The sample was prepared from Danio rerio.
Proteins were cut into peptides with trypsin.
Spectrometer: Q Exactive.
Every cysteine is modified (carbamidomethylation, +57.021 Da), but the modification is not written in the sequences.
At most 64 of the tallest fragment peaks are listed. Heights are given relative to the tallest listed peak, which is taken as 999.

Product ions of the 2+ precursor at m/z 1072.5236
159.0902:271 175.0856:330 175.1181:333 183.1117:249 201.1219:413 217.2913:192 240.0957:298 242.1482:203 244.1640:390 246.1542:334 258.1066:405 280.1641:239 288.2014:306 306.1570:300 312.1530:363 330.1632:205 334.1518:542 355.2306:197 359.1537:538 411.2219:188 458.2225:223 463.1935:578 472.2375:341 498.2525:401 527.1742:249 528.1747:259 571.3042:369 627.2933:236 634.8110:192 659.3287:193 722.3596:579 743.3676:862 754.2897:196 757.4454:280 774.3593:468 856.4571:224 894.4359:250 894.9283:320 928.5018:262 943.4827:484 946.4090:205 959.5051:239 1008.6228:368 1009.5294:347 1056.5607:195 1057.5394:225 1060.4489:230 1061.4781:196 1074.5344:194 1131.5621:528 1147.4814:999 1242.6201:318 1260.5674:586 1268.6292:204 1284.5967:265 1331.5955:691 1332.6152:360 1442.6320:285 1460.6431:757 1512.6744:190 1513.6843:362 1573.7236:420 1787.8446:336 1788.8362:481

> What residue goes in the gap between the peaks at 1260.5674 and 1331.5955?
Between the peaks lies a gap of 71.0281, matching alanine (A), for which the residue mass is 71.0371.

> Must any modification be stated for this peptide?
Negative.

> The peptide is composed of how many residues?
19 amino acid residues.

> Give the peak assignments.
411.22 y3 +YTK | 498.25 y4 +S | 627.29 y5 +E | 774.36 y6 +F | 946.41 y8 +GD | 1060.45 y9 +N | 1147.48 y10 +S | 1260.57 y11 +I | 1331.60 y12 +A | 1460.64 y13 +E | 1573.72 y14 +I | 201.12 b2 +VT | 330.16 b3 +E | 458.22 b4 +Q | 571.30 b5 +L | 1442.63 y13-H2O | 183.11 b2-H2O | 312.15 b3-H2O | 355.23 QLI internal | 359.15 TEQ internal | 472.24 TEQL internal

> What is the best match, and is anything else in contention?
1) VTEQLIEAISNGDFESYTK	0.99

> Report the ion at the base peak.
The signal at m/z 1147.4814 corresponds to y10, namely the last 10 residues (SNGDFESYTK), charge 1+.